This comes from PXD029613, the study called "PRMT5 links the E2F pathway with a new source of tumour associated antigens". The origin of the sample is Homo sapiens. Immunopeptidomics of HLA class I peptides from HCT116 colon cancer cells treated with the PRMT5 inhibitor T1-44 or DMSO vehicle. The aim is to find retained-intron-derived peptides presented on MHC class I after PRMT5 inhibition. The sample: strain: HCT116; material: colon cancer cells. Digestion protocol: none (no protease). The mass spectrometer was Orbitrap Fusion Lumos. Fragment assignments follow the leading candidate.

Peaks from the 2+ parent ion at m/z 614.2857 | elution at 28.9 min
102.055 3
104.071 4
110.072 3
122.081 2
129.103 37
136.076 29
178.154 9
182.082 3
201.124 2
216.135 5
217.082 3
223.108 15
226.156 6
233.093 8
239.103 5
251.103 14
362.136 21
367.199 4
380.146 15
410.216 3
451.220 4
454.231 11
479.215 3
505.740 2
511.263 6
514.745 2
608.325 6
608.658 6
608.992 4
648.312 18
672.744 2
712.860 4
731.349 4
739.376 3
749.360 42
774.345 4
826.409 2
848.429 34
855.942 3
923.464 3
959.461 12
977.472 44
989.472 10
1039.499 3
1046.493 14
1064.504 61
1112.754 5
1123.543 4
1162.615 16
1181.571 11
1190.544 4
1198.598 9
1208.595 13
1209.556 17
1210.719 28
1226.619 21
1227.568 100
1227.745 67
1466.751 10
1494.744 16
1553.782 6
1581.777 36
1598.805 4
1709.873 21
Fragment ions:
  182.082 y1 +Y
  239.103 y2 +G
  367.199 y3 +K
  454.231 y4 +S
  648.312 y6 +GH
  749.360 y7 +T
  848.429 y8 +V
  977.472 y9 +E
  1064.504 y10 +S
  251.103 b2 +YS
  380.146 b3 +E
  479.215 b4 +V
  774.345 b7 +TGH
  989.472 b9 +SK
  1046.493 b10 +G
  731.349 y7-H2O
  959.461 y9-H2O
  233.093 b2-H2O
  362.136 b3-H2O
  514.745 b10-H2O 2+
  223.108 a2
  451.220 a4
  1227.568 precursor
  201.124 int. VT
  216.135 int. SK
  217.082 int. SE
  410.216 int. GHSK
  102.055 immonium E
  110.072 immonium H
  136.076 immonium Y
Sequence: YSEVTGHSKGY - confident, 99%
Modifications: none | Elemental formula: C54H78N14O19 | Calculated monoisotopic mass: 1226.5568 Da | Error: +0.1 ppm | Matched intensity: 56% | Bond coverage: 9 of 10 | Source protein: Ribonucleoprotein PTB-binding 2 (RAVER2, Q9HCJ3) | Neutral mass: 1226.557 Da